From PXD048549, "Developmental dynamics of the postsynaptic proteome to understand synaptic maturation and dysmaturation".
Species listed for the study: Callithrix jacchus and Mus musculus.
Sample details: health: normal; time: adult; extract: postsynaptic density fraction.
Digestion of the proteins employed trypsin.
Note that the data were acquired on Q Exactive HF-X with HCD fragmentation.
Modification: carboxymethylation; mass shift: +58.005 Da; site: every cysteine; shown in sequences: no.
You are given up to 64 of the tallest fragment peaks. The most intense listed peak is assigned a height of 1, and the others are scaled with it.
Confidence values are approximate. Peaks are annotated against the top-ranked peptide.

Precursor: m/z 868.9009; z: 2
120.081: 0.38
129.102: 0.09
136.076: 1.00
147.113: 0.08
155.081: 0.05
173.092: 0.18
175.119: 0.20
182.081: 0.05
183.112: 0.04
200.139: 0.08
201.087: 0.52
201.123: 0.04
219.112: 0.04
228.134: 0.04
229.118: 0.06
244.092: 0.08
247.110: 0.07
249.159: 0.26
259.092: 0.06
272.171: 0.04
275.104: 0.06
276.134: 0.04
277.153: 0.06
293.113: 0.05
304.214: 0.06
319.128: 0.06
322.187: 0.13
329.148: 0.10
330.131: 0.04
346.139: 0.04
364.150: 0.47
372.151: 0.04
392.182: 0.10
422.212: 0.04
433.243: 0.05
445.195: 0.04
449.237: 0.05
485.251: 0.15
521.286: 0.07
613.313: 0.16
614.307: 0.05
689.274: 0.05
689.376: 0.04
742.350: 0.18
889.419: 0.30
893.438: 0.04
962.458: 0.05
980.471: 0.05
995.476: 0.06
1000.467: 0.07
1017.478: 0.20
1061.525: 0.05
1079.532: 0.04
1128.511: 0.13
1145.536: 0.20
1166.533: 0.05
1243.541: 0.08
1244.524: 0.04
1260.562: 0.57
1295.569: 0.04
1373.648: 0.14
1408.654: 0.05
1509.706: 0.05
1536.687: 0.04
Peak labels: 120.081 = F immonium, 136.076 = Y immonium, 173.092 = a2+, 175.119 = y1+, 201.087 = b2+, 201.123 = int(ID-CO), 229.118 = int(ID), 244.092 = int(DQ), 249.159 = int(YI-CO), 275.104 = int(EY-H2O), 276.134 = int(QF), 277.153 = int(YI), 293.113 = int(EY), 322.187 = y2+, 346.139 = b3-H2O+, 364.150 = b3+, 372.151 = int(DQQ), 392.182 = int(YID), 485.251 = y3+, 613.313 = y4+, 742.350 = y5+, 889.419 = y6+, 1017.478 = y7+, 1128.511 = y8-NH3+, 1145.536 = y8+, 1243.541 = y9-NH3+, 1260.562 = y9+, 1373.648 = y10+
Best hit: AEYIDQQFEQYFR, 99%
PTMs: none; Mass error: +1.8 ppm; Observed mass: 1735.787 Da; Order not fixed by the main ion series: A1-E2